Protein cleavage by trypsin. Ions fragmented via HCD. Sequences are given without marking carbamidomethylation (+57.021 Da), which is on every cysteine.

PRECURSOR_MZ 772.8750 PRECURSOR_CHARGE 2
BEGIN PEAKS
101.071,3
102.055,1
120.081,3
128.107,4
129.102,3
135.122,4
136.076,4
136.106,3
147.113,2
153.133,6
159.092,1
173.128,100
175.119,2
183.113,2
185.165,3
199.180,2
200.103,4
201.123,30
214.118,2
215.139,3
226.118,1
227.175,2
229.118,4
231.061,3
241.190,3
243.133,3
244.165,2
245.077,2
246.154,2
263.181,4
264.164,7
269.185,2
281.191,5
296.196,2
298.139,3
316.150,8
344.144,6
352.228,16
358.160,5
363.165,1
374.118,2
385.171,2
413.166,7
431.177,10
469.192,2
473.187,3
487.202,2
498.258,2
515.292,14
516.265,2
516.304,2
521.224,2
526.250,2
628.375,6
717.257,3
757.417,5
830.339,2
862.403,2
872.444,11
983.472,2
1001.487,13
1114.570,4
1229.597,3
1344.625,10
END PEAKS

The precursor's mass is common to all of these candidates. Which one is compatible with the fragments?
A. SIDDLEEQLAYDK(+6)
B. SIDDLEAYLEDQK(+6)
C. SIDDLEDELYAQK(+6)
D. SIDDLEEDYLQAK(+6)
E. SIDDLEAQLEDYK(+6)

SIDDLEDELYAQK(+6), listed as C.

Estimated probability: 0.99
Annotated peaks:
immonium Q 101.071
immonium E 102.055
y1-H2O 135.122
immonium Y 136.076
y1-NH3 136.106
y1 153.133
a2 173.128
b2-H2O 183.113
int. AQ 200.103
b2 201.123
int. LE-CO 215.139
int. ID 229.118
int. DD 231.061
int. LE 243.133
int. ED 245.077
y2-H2O 263.181
y2-NH3 264.164
y2 281.191
b3-H2O 298.139
b3 316.150
int. IDD 344.144
y3 352.228
int. DLE 358.160
int. YAQ 363.165
int. EDE 374.118
b4-H2O 413.166
b4 431.177
int. DDLE 473.187
int. LEDE 487.202
y4 515.292
int. DELY 521.224
b5-H2O 526.250
y5 628.375
y6 757.417
y7 872.444
y8-H2O 983.472
y8 1001.487
y9 1114.570
y10 1229.597
y11 1344.625